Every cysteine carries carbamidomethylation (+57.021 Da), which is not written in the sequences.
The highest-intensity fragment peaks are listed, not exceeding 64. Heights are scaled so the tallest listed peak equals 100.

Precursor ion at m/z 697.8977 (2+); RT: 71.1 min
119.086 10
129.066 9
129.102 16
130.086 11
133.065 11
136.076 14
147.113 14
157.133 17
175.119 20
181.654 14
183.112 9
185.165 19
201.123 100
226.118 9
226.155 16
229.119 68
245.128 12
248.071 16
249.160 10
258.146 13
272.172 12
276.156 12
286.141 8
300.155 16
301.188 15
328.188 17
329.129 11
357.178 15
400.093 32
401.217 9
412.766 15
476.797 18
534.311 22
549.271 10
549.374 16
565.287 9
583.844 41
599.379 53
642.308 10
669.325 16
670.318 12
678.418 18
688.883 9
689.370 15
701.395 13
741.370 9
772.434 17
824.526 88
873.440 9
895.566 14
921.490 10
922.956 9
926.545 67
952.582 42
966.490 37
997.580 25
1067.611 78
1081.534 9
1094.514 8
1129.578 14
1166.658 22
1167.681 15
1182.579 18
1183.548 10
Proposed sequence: DLVDGAPKPLLEK
Estimated confidence: very high
Close rivals: n/a
Modified residues: none | Theoretical neutral mass: 1393.7817 Da | Mass error: -0.6 ppm | Source protein: Large ribosomal subunit protein bL12 (rplL, P9WHE3) | Residues: 95-107 | Observed mass: 1393.781 Da | Order not fixed by the main ion series: D1-L2, P7-K8, P9-L11
Fragment assignments: GA internal 129.066, y1-H2O+ 129.102, y1-NH3+ 130.086, y1+ 147.113, a2+ 201.123, GAP internal 226.118, PK internal 226.155, b2+ 229.119, y2-H2O+ 258.146, y2+ 276.156, b3+ 328.188, y7++ 412.766, y9++ 476.797, y10++ 534.311, PKPLL internal 549.374, y11++ 583.844, y5+ 599.379, PKPLLE internal 678.418, y7+ 824.526, y8+ 895.566, y9+ 952.582, y10+ 1067.611

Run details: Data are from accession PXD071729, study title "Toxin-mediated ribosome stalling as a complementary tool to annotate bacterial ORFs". Material from Mycobacterium tuberculosis H37Rv was analysed. Peptides were generated by digestion with trypsin. Instrument for these spectra: Orbitrap Eclipse.